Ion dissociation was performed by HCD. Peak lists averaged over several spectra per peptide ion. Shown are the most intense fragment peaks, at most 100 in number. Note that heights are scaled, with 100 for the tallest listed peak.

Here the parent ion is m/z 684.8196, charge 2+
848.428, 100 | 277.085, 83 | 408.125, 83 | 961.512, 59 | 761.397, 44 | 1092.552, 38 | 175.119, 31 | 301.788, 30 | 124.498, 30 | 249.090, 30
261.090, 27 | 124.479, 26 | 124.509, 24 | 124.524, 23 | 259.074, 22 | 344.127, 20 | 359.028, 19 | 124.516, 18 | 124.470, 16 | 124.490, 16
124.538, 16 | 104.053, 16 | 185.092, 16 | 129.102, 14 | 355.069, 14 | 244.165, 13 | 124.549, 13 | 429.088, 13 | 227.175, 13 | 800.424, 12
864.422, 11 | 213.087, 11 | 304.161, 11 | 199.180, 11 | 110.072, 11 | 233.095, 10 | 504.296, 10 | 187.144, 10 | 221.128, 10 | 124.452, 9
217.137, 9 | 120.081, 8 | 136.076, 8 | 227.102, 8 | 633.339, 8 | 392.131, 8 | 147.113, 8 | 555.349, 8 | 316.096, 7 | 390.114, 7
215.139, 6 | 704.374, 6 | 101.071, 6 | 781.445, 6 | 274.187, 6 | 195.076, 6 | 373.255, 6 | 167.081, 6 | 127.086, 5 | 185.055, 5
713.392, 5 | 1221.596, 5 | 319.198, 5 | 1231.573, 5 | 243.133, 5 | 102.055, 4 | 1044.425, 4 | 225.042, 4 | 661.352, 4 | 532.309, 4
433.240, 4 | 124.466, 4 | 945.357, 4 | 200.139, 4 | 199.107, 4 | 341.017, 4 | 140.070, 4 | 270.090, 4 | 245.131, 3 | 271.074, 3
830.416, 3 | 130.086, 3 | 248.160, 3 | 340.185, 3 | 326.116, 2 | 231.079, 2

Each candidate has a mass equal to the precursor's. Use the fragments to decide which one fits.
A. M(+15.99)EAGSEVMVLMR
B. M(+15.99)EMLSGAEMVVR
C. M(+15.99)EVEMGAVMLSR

(B)
The number of matched b and y ions is 4 for A, 13 for B and 5 for C.

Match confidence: high, 99%
Fragment ions: [(848.428, "y8"), (277.085, "b2"), (408.125, "b3"), (961.512, "y9"), (761.397, "y7"), (1092.552, "y10"), (175.119, "y1"), (249.090, "a2"), (261.090, "internal EM"), (259.074, "b2-H2O"), (344.127, "b3-CH4SO"), (104.053, "imm(M)"), (213.087, "b2-CH4SO"), (233.095, "internal EM-CO"), (504.296, "y4"), (217.137, "internal ML-CO"), (633.339, "y5"), (390.114, "b3-H2O"), (704.374, "y6"), (274.187, "y2"), (373.255, "y3"), (1221.596, "y11"), (102.055, "imm(E)"), (245.131, "internal ML"), (830.416, "y8-H2O")]